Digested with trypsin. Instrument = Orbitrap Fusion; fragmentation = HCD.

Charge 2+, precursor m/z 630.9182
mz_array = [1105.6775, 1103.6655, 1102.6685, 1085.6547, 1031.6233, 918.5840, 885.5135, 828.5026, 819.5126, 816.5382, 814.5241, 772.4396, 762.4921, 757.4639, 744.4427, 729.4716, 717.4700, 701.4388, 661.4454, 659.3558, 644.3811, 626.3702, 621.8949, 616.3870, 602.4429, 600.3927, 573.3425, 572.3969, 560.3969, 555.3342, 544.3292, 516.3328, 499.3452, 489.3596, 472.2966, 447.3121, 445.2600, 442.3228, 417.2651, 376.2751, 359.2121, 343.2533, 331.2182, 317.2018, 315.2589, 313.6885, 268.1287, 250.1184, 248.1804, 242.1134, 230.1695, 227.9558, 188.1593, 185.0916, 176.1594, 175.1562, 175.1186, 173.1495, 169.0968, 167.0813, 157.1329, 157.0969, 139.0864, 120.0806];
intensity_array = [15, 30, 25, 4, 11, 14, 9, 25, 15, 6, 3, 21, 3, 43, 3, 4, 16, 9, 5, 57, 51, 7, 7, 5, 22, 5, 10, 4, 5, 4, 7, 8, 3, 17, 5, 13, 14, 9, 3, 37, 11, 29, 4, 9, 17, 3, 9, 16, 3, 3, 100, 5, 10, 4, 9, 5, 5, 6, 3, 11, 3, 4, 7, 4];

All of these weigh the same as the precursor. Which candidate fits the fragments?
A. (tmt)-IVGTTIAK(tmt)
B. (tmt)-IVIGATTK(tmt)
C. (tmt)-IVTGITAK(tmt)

A: (tmt)-IVGTTIAK(tmt).

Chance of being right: 0.99
Peak assignments:
376.2751 → y1
447.3121 → y2
560.3969 → y3
661.4454 → y4
762.4921 → y5
819.5126 → y6
918.5840 → y7
343.2533 → b1
442.3228 → b2
499.3452 → b3
600.3927 → b4
701.4388 → b5
814.5241 → b6
315.2589 → a1
572.3969 → a4
230.1695 → intact tag